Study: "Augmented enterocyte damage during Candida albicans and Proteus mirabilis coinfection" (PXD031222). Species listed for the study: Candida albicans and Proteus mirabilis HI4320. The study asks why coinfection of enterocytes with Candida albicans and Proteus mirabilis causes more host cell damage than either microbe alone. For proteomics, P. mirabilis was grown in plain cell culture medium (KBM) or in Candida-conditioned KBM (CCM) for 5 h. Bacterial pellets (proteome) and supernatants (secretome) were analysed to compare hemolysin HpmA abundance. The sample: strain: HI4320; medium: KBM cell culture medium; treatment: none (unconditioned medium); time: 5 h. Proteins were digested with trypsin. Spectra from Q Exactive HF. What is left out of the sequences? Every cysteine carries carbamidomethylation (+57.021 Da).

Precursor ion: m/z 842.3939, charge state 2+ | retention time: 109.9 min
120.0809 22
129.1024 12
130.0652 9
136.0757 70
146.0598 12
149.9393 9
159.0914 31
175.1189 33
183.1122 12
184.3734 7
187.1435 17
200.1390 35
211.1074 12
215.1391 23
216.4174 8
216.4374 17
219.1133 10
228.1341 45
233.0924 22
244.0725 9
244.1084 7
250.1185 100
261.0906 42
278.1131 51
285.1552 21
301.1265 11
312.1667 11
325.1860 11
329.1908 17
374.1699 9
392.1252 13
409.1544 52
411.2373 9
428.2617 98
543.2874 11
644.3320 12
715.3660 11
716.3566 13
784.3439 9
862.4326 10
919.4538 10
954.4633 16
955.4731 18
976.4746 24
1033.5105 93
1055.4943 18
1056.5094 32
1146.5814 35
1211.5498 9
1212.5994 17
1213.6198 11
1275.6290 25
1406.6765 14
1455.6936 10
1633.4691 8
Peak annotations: [(120.0809, "imm. F"), (136.0757, "imm. Y"), (175.1189, "y1+"), (219.1133, "int(FA)"), (228.1341, "int(LGG)"), (250.1185, "a2+"), (261.0906, "b2-NH3+"), (278.1131, "b2+"), (285.1552, "int(LGGG)"), (312.1667, "y3-NH3+"), (329.1908, "y3+"), (392.1252, "b3-NH3+"), (409.1544, "b3+"), (411.2373, "y4-NH3+"), (428.2617, "y4+"), (543.2874, "y5+"), (644.3320, "y6+"), (715.3660, "y7+"), (862.4326, "y8+"), (919.4538, "y9+"), (976.4746, "y10+"), (1033.5105, "y11+"), (1146.5814, "y12+"), (1275.6290, "y13+"), (1406.6765, "y14+")]
Sequences that fit:
1. NYMELGGGFATDVGPR [confident, 99%]
Calculated mass: 1682.7723 Da
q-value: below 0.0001
Taxon: Proteus mirabilis
Observed mass: 1682.773 Da
Order not fixed by the main ion series: N1-Y2, G14-P15